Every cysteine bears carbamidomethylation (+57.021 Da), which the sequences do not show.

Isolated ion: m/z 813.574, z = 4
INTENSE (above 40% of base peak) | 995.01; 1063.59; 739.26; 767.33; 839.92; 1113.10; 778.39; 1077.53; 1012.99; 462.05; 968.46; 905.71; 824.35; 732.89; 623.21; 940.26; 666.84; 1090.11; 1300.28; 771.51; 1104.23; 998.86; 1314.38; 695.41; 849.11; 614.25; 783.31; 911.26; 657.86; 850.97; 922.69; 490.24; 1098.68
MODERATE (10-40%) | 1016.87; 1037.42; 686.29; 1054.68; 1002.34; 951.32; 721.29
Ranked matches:
1. GGSGGSHGGGSGFGGESGGSYGGGEEASGSGGGYGGGS(fo)GK | very low, 30%
Peak identities:
490.24,y6
623.21,b16 2+
666.84,b17 2+
695.41,b18 2+
767.33,y9
824.35,y10
849.11,b21 2+
905.71,b23 2+
911.26,y11
968.46,y12
998.86,b25 2+
1002.34,b13
1063.59,b26 2+
1300.28,b33 2+

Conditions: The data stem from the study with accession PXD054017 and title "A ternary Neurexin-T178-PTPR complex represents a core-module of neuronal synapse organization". The study's record names Mus musculus and Rattus norvegicus. Experimental condition: material: brain membrane fraction; treatment: affinity purification with anti-XKR6; method: Orbitrap Elite, CID top10. Proteins were proteolysed with trypsin. Expect fragment mass errors of up to 0.5 m/z.